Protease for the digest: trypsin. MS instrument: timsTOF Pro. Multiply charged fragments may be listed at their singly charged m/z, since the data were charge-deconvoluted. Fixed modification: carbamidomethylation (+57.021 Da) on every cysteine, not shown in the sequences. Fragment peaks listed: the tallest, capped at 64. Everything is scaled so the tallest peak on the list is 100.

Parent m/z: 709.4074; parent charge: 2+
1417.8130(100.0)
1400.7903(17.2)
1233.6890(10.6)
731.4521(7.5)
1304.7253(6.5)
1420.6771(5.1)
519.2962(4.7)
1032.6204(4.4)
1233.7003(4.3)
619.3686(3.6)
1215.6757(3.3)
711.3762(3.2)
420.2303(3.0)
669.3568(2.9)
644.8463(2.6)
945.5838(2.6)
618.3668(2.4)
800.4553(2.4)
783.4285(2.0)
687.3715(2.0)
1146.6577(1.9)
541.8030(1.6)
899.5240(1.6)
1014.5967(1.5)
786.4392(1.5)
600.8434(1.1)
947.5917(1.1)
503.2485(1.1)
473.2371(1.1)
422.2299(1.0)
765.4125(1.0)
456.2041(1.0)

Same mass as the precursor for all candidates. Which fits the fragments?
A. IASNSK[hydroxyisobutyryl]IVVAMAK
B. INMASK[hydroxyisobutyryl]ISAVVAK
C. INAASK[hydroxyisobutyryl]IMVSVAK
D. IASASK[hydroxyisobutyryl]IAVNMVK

Answer: A
The counts of b and y ions that match are 14 for A, 2 for B, 2 for C and 3 for D.

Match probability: 90%
Identified fragments:
1417.8130,precursor
1233.6890,y11
731.4521,y7
1304.7253,y12
519.2962,y5
1032.6204,y9
1215.6757,y11-H2O
420.2303,y4
669.3568,b6-H2O
945.5838,y8
618.3668,y6
800.4553,b7
783.4285,b7-NH3
687.3715,b6
1146.6577,y10
899.5240,b8
1014.5967,y9-H2O
600.8434,b11²⁺
503.2485,int SNSK[hydroxyisobutyryl]
473.2371,b5
456.2041,b5-NH3